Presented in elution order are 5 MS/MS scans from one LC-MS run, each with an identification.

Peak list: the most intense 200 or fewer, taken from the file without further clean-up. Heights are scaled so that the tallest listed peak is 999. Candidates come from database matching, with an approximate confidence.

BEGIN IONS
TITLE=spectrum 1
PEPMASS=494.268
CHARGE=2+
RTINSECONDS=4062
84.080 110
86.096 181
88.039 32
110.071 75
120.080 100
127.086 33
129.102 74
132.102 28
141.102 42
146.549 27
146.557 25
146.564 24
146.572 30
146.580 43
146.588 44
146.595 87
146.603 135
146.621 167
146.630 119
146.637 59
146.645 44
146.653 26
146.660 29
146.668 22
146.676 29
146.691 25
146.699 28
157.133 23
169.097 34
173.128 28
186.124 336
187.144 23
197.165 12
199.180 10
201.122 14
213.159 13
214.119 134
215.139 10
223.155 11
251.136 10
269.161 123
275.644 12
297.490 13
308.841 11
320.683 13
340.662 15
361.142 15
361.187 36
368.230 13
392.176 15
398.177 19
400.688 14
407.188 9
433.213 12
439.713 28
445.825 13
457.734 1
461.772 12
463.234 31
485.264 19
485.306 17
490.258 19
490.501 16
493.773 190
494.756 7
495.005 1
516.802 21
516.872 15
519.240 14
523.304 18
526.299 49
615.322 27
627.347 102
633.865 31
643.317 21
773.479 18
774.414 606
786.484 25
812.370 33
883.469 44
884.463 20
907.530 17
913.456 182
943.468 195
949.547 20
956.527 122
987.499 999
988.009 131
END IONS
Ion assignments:
132.102  y1
269.161  y2
368.230  y3
526.299  y5
627.347  y6
774.414  y7
214.119  b2
361.187  b3
186.124  a2
485.264  precursor-H2O 2+
86.096  immonium L/I
110.071  immonium H
120.080  immonium F
Likeliest peptide: NVFTGTVHL
Conf.: firm

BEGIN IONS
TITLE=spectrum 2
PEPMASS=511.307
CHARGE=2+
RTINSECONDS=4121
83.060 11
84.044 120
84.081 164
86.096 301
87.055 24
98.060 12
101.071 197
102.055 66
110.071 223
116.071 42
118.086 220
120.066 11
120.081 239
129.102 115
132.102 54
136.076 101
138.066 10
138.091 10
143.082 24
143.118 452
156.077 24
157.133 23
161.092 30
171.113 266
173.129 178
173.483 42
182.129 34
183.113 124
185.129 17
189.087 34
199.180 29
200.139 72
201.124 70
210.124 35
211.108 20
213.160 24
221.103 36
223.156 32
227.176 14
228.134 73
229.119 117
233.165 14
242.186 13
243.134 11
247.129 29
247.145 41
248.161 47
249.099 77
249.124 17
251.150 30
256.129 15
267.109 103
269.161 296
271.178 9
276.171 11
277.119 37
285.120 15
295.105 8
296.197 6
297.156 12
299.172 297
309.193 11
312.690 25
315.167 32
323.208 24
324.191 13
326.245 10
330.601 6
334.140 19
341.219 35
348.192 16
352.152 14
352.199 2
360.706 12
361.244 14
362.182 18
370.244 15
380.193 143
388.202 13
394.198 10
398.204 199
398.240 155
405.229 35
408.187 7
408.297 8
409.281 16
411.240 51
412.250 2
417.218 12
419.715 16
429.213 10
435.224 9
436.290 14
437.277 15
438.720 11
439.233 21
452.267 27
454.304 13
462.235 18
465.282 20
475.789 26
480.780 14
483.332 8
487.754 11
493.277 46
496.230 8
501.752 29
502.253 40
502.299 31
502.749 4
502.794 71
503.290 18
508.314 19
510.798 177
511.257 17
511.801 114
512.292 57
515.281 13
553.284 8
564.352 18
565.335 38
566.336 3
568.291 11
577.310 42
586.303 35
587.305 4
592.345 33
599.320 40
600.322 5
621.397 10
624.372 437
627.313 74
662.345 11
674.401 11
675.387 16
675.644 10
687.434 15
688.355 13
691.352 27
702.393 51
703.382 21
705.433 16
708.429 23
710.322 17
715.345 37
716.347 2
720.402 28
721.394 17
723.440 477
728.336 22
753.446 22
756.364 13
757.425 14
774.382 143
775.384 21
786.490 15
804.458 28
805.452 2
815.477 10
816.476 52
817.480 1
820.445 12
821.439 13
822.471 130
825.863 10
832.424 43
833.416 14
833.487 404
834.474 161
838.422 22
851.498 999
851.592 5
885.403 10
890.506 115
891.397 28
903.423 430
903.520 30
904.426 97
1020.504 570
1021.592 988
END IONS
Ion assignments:
132.102  y1
269.161  y2
398.204  y3
624.372  y5
312.690  y5 2+
723.440  y6
851.498  y7
475.789  y8 2+
171.113  b2
299.172  b3
398.240  b4
753.446  b7
890.506  b8
251.150  y2-H2O
380.193  y3-H2O
493.277  y4-H2O
247.145  y4-H2O 2+
705.433  y6-H2O
833.487  y7-H2O
834.474  y7-NH3
143.118  a2
271.178  a3
370.244  a4
502.299  precursor-H2O 2+
502.794  precursor-NH3 2+
199.180  LI-CO internal
200.139  VQ-CO internal
213.160  VL internal
227.176  LI internal
228.134  VQ internal
243.134  IE internal
249.099  EH-H2O internal
267.109  EH internal
326.245  VLI internal
341.219  QVL internal
454.304  QVLI internal
84.044  immonium E-H2O
86.096  immonium L/I
101.071  immonium Q
102.055  immonium E
110.071  immonium H
Likeliest peptide: AVQVLIEHI
Conf.: firm

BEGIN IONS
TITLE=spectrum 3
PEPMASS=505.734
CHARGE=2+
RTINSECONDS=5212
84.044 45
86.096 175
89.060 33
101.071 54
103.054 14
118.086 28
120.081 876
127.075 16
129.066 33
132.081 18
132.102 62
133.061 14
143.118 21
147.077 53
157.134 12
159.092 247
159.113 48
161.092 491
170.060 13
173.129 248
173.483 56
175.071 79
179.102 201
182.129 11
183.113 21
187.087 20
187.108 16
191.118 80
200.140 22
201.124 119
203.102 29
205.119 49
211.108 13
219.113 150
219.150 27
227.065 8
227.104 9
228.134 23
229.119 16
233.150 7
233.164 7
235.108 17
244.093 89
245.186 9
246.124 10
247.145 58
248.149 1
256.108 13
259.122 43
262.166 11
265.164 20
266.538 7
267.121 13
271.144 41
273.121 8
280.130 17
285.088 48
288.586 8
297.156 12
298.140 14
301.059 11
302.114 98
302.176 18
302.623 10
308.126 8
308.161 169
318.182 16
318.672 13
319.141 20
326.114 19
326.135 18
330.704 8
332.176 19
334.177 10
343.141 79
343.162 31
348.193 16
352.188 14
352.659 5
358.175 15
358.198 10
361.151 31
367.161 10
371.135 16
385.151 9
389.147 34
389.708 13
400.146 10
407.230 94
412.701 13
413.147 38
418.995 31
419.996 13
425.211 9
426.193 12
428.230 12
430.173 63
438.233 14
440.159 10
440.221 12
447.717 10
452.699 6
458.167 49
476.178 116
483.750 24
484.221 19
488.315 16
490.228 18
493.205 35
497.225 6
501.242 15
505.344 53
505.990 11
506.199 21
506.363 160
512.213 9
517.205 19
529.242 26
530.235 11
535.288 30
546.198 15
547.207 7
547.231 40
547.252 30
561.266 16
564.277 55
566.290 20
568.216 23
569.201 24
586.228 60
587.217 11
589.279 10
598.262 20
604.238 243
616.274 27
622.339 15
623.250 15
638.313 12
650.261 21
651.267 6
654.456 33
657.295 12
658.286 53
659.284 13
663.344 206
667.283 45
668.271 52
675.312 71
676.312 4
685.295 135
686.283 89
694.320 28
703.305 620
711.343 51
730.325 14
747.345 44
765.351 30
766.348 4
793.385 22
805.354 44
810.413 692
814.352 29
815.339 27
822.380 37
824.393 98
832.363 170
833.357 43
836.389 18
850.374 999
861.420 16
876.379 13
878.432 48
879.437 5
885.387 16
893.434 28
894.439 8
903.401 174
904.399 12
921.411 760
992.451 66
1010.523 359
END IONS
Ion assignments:
161.092  y2
308.161  y3
407.230  y4
535.288  y5
836.389  y7
175.071  b2
361.151  b3
476.178  b4
604.238  b5
703.305  b6
850.374  b7
921.411  b8
343.141  b3-H2O
458.167  b4-H2O
586.228  b5-H2O
685.295  b6-H2O
686.283  b6-NH3
832.363  b7-H2O
903.401  b8-H2O
147.077  a2
675.312  a6
822.380  a7
497.225  precursor-NH3 2+
191.118  FA-CO internal
200.140  QV-CO internal
219.113  FA internal
219.150  VF-CO internal
228.134  QV internal
244.093  DQ internal
247.145  VF internal
302.114  WD internal
318.182  VFA internal
343.162  DQV internal
371.135  SWD-H2O internal
389.147  SWD internal
430.173  WDQ internal
490.228  DQVF internal
517.205  SWDQ internal
529.242  WDQV internal
84.044  immonium Q-NH3
101.071  immonium Q
120.081  immonium F
159.092  immonium W
248.149  VF internal isotope
676.312  a6 isotope
904.399  b8-H2O isotope
Likeliest peptide: SSWDQVFAA
Conf.: firm

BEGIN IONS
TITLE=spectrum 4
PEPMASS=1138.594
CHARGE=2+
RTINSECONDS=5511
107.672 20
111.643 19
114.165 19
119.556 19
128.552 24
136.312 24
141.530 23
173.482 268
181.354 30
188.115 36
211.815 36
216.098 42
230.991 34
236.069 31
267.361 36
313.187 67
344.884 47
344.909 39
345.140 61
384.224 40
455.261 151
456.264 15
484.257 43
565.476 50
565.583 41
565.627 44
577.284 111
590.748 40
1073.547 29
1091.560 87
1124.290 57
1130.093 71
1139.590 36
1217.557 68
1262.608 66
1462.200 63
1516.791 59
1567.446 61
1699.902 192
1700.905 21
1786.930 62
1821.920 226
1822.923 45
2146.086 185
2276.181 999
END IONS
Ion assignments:
577.284  y5
1091.560  y10
1821.920  y17
313.187  b3
384.224  b4
455.261  b5
1699.902  b17
1786.930  b18
1073.547  y10-H2O
2276.181  precursor
345.140  SQE internal
456.264  b5 isotope
1700.905  b17 isotope
1822.923  y17 isotope
Likeliest peptide: ALQAAPLSGQTFTTQAISQETL
Conf.: good

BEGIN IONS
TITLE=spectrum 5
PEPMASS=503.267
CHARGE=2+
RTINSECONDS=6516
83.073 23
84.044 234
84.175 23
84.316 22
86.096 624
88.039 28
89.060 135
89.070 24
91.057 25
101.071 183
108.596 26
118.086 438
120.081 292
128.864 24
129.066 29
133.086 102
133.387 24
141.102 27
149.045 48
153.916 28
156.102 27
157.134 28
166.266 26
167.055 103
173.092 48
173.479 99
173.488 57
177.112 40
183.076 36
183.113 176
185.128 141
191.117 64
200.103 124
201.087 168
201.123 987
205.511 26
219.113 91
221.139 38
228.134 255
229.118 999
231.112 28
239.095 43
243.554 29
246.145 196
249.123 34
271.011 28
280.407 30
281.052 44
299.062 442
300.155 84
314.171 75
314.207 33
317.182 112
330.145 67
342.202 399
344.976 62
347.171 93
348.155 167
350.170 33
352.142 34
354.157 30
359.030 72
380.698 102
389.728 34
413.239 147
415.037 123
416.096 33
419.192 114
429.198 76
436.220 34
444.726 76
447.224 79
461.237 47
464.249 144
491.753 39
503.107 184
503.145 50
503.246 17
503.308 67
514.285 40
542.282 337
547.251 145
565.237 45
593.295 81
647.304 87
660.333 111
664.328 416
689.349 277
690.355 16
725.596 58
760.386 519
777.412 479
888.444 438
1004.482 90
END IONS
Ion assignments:
118.086  y1
246.145  y2
317.182  y3
464.249  y4
593.295  y5
664.328  y6
777.412  y7
229.118  b2
342.202  b3
413.239  b4
542.282  b5
689.349  b6
760.386  b7
888.444  b8
228.134  y2-H2O
300.155  y3-NH3
447.224  y4-NH3
647.304  y6-NH3
88.039  a1
201.123  a2
314.207  a3
514.285  a5
157.134  IA-CO internal
173.092  AE-CO internal
183.076  AE-H2O internal
185.128  IA internal
191.117  FA-CO internal
200.103  AQ internal
201.087  AE internal
219.113  FA internal
314.171  IAE internal
330.145  AEF-H2O internal
347.171  FAQ internal
348.155  AEF internal
419.192  AEFA internal
461.237  IAEF internal
84.044  immonium E-H2O
86.096  immonium L/I
101.071  immonium Q
120.081  immonium F
690.355  b6 isotope
Likeliest peptide: DLIAEFAQV
Conf.: firm

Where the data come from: Biological source: Homo sapiens. The sample: run type: fraction series; strain: SK-N-MC expressing HLA-A*02:01; material: cells; health: Ewing sarcoma; treatment: untreated; extract: HLA class I peptides (bb7.2 immunoprecipitation); fraction: 5. Keep in mind that nobody digested this sample with a protease before measuring it. Source instrument: Orbitrap Fusion.